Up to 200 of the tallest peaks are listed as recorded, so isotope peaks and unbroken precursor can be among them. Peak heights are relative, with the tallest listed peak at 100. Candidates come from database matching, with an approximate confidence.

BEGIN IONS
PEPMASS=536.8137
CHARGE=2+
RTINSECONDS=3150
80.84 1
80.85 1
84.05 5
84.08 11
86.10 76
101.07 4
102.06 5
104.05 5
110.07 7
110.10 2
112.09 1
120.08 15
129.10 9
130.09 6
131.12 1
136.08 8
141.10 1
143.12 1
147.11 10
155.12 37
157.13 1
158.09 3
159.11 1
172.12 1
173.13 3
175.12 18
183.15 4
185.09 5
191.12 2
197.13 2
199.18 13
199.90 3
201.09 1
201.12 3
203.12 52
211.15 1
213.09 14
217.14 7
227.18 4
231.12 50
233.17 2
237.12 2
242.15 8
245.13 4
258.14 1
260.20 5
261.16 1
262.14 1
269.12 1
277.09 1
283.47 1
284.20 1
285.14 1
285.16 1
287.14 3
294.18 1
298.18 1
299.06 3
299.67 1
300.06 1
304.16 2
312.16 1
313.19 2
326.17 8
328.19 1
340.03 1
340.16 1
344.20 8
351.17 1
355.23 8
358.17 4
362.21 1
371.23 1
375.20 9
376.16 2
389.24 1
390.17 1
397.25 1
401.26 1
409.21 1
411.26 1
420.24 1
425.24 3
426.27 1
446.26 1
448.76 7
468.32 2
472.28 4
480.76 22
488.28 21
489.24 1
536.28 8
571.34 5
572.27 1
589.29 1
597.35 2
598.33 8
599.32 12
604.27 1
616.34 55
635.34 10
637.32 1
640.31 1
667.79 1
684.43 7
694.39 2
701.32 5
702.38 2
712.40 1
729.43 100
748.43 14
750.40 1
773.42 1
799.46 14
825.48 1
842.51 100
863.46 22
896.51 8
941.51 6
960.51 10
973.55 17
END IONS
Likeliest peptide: VMIIQLAER
Chance of being right: 99%
Calculated monoisotopic mass: 1071.6111 Da; Error: +1.7 ppm; Cleavages seen: 8 of 8; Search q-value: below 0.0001; Neutral mass: 1071.613 Da; Order taken from the database: none
Interpreted peaks:
| m/z | ion |
|---|---|
| 84.05 | E-H2O immonium |
| 86.10 | L/I immonium |
| 101.07 | Q immonium |
| 102.06 | E immonium |
| 104.05 | M immonium |
| 112.09 | R-NH3 immonium |
| 158.09 | y1-NH3 |
| 175.12 | y1 |
| 199.18 | II-CO internal |
| 201.09 | AE internal |
| 203.12 | a2 |
| 217.14 | MI-CO internal |
| 227.18 | II internal |
| 231.12 | b2 |
| 242.15 | IQ internal |
| 245.13 | MI internal |
| 287.14 | y2-NH3 |
| 299.67 | y5-H2O^2 |
| 304.16 | y2 |
| 313.19 | QLA internal |
| 344.20 | b3 |
| 355.23 | IIQ internal |
| 358.17 | y3-NH3 |
| 375.20 | y3 |
| 426.27 | IQLA internal |
| 468.32 | IIQL internal |
| 488.28 | y4 |
| 598.33 | y5-H2O |
| 599.32 | y5-NH3 |
| 616.34 | y5 |
| 712.40 | y6-NH3 |
| 729.43 | y6 |
| 825.48 | y7-NH3 |
| 842.51 | y7 |
| 973.55 | y8 |
Probably co-isolated: IPDIVM(+15.99)ELK, charge 2, m/z 537.30; its peaks: y1 147.11, b2 211.15, y2 260.20, b3 326.17, y3 389.24, y4 536.28, y5 635.34, y6 748.43, y7 863.46, y8 960.51

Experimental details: Conditions of this sample: organism: Treponema phagedenis; material: cell pellet. Peptides were produced with trypsin as the protease. Instrument of acquisition: Q Exactive.